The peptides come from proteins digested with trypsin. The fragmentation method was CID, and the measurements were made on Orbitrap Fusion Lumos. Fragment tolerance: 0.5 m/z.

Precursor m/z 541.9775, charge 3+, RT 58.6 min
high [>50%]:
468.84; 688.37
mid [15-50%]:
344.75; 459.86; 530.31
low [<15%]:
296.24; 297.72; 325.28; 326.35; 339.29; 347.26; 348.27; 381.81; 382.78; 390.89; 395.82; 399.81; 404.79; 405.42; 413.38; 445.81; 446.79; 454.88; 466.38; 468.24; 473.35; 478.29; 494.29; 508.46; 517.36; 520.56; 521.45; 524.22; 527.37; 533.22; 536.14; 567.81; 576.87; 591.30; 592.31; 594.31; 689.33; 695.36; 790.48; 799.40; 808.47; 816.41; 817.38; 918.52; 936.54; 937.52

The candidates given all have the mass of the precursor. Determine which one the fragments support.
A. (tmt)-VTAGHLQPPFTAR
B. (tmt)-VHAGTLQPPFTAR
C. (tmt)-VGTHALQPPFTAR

(tmt)-VHAGTLQPPFTAR, option B. A count of matched b and y ions gives 14 for A, 17 for B and 14 for C.

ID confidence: 0.99
Ions assigned:
  591.30 y5
  296.24 y5^2
  688.37 y6
  344.75 y6^2
  816.41 y7
  466.38 b2
  695.36 b5
  348.27 b5^2
  808.47 b6
  404.79 b6^2
  936.54 b7
  468.84 b7^2
  517.36 b8^2
  399.81 y7-H2O^2
  395.82 b6-H2O^2
  459.86 b7-H2O^2
  592.31 y5+i
  689.33 y6+i
  817.38 y7+i
  937.52 b7+i